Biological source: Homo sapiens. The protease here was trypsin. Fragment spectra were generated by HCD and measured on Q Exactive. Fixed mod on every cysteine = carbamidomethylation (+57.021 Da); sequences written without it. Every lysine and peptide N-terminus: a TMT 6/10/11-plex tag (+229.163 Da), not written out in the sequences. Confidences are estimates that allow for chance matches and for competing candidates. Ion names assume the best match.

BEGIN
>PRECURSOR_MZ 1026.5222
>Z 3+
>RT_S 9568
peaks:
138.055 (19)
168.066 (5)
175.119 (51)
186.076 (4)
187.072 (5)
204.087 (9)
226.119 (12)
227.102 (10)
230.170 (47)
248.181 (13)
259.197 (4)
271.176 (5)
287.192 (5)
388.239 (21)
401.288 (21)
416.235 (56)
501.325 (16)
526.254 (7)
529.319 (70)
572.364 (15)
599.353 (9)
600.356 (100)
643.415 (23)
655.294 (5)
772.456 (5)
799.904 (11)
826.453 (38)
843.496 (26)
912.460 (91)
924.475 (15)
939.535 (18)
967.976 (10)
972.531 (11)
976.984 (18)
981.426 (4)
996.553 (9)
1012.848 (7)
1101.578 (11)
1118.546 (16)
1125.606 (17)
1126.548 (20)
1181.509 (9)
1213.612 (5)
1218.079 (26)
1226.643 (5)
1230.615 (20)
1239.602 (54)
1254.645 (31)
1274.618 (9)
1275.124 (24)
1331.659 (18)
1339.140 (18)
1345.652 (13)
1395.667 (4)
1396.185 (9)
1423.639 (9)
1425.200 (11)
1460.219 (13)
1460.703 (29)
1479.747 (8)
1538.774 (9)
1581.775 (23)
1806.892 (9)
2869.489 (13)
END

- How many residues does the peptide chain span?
  25 residues.

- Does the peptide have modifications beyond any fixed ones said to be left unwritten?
  No, none.

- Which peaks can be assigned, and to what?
  y1 +R 175.119
y3 +LL 401.288
y5 +LE 643.415
y6 +E 772.456
y7 +A 843.496
y8 +E 972.531
y9 +E 1101.578
y10 +E 1230.615
y11 +D 1345.652
y13 2+ +PR 799.904
y15 2+ +PQ 912.460
y16 2+ +E 976.984
y19 2+ +LGE 1126.548
y21 2+ +PE 1239.602
y22 2+ +A 1275.124
y23 2+ +L 1331.659
y24 2+ +E 1396.185
b1 +G 287.192
b2 +E 416.235
b3 +L 529.319
b4 +A 600.356
b6 +PE 826.453
b7 +L 939.535
b8 +G 996.553
b9 +E 1125.606
b10 +E 1254.645
b12 +PQ 1479.747
b15 2+ +PRD 924.475
b20 2+ 1218.079
b21 2+ +L 1274.618
b22 2+ +E 1339.140
b23 2+ +L 1395.667
y2-NH3 271.176
y13-NH3 1581.775
y15-NH3 1806.892
y16-H2O 2+ 967.976
a1 259.197
a2 388.239
a3 501.325
a4 572.364
a10 1226.643
internal GE 187.072
internal PQ 226.119
internal PE 227.102
internal PELGE 526.254
internal PELGEE 655.294
whole tag 230.170

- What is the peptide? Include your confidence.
  1. GELAPELGEEPQPRDEEEAELELLR 0.99

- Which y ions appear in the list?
  y1, y3, y5, y6, y7, y8, y9, y10, y11, y13, y15, y16, y19, y21, y22, y23 and y24.

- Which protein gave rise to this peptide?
  DNA polymerase delta subunit 4 (POLD4, Q9HCU8), residues 26 to 50.

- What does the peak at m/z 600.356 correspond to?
  The signal at m/z 600.356 is annotated b4: the first 4 residues (GELA), charge 1+.